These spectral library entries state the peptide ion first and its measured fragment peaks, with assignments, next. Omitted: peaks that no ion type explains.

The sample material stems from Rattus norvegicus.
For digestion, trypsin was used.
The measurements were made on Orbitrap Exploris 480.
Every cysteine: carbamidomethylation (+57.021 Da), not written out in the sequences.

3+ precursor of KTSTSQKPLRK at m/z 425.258
(129.1022, 1000) y1-H2O
(130.0864, 29) y1-NH3
(147.1122, 28) y1
(161.0921, 49) internal TS-CO
(189.0870, 71) internal TS
(303.2137, 24) y2
(385.2555, 182) y6^2
(416.2969, 42) y3
(419.5822, 132) precursor-NH3^3
(428.7722, 66) y7^2
(513.3503, 909) y4
(514.3032, 34) y9-NH3^2
(555.3248, 42) b10-H2O^2
(564.3318, 31) b10^2
(641.4484, 141) y5
(752.4828, 25) y6-NH3
(769.4973, 25) y6
(856.5362, 40) y7
(957.5834, 66) y8
(1044.6129, 135) y9
(1145.6633, 375) y10
Match probability: 0.99

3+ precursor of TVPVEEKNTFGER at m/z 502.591
(120.0808, 165) F immonium
(173.1284, 1000) a2
(175.1190, 444) y1
(201.1234, 314) b2
(361.1830, 125) y3
(435.8855, 76) y11^3
(508.2511, 133) y4
(609.3004, 117) y5
(723.3419, 208) y6
(851.4376, 109) y7
(980.4818, 132) y8
(1109.5232, 234) y9
(1208.5905, 160) y10
(1305.6417, 218) y11
Match probability: 0.99

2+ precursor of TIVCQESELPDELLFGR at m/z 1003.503
(120.0808, 444) F immonium
(133.0434, 70) C(cam) immonium
(175.1189, 143) y1
(187.1441, 427) a2
(215.1390, 421) b2
(232.1404, 148) y2
(314.2074, 100) b3
(379.2083, 170) y3
(418.1389, 149) internal CQE
(492.2924, 127) y4
(605.3764, 108) y5
(734.4200, 230) y6
(946.4994, 1000) y8
(1059.5841, 315) y9
(1188.6256, 160) y10
(1275.6587, 420) y11
(1404.7032, 261) y12
(1532.7571, 151) y13
(1692.7914, 179) y14
Match probability: 0.99

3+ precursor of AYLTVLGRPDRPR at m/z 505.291
(136.0757, 1000) Y immonium
(173.1282, 32) internal TV-CO
(175.1189, 127) y1
(187.1438, 28) internal LT-CO
(201.1235, 38) internal TV
(207.1129, 446) a2
(215.1392, 31) internal LT
(235.1077, 181) b2
(272.1718, 96) y2
(428.2731, 56) y3
(574.8350, 48) y10-H2O^2
(575.3300, 127) y10-NH3^2
(853.4764, 25) y7
(966.5606, 68) y8
(1065.6271, 112) y9
(1166.6750, 383) y10
(1279.7603, 359) y11
(1442.8253, 42) y12
Match probability: 0.99

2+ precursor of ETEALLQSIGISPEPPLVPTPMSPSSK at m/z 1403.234
(129.1024, 66) y1-H2O
(201.0871, 38) internal EA
(302.1351, 66) internal TEA
(308.1984, 39) internal PPL
(342.1298, 47) b3-H2O
(407.2680, 73) internal PPLV
(413.1670, 150) b4-H2O
(418.2292, 210) y4
(431.1782, 86) b4
(505.2607, 107) y5
(516.2688, 44) a5
(544.2617, 203) b5
(605.3655, 54) internal PPLVPT
(633.3575, 49) internal PEPPLV
(657.3444, 193) b6
(733.3550, 422) y7
(785.4044, 114) b7
(854.4261, 84) b8-H2O
(872.4354, 62) b8
(931.4547, 1000) y9
(1030.5262, 114) y10
(1042.5428, 69) b10
(1179.6411, 42) y23-NH3^2
(1240.6565, 58) y12
(1337.7151, 559) y13
(1563.8074, 265) y15
(1650.8458, 350) y16
(1820.9291, 150) y18
Match probability: 0.99